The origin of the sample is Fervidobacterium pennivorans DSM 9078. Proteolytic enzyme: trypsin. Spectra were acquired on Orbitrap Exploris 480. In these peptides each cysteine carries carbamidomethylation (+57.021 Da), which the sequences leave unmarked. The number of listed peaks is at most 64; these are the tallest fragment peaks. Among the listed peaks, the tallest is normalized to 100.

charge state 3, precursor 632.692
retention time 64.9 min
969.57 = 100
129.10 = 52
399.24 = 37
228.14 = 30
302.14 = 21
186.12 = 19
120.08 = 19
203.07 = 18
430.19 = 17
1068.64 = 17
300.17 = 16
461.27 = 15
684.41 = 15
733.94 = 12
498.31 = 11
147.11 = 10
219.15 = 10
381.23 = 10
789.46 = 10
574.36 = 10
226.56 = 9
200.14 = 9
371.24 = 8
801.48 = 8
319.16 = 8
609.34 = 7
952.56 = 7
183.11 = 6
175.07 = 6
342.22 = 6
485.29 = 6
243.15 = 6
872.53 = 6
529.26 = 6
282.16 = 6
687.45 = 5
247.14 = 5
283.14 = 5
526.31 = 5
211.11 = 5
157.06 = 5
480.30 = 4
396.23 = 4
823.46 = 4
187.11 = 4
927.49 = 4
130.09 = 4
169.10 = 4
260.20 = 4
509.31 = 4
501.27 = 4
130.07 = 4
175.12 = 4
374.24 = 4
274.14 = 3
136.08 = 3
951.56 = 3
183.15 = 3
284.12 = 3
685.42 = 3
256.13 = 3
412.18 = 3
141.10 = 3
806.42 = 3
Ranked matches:
1. SDVQVGGGKVPANLLSNLK, very high
Chemical formula: C82H142N24O27
Share of listed intensity explained: 72%
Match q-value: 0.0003
Source protein: DUF3352 domain-containing protein (Ferpe_0978, H9UC45)
Protein positions: 141-159
Taxon: Fervidobacterium pennivorans
Observed mass: 1895.054 Da
Peaks accounted for:
* 129.10 = y1-H2O
* 130.09 = y1-NH3
* 141.10 = PA-CO internal
* 147.11 = y1
* 169.10 = PA internal
* 175.07 = a2
* 186.12 = GK internal
* 200.14 = VQ-CO internal
* 203.07 = b2
* 228.14 = VQ internal
* 243.15 = GGK internal
* 260.20 = y2
* 274.14 = a3
* 283.14 = PAN internal
* 284.12 = b3-H2O
* 300.17 = GGGK internal
* 302.14 = b3
* 342.22 = GGKV internal
* 374.24 = y3
* 396.23 = PANL internal
* 412.18 = b4-H2O
* 430.19 = b4
* 461.27 = y4
* 485.29 = y9^2
* 509.31 = PANLL internal
* 526.31 = y10-NH3^2
* 529.26 = b5
* 574.36 = y5
* 684.41 = y14^2
* 687.45 = y6
* 733.94 = y15^2
* 789.46 = y16-NH3^2
* 801.48 = y7
* 872.53 = y8
* 927.49 = b10
* 951.56 = y9-H2O
* 952.56 = y9-NH3
* 969.57 = y9
* 1068.64 = y10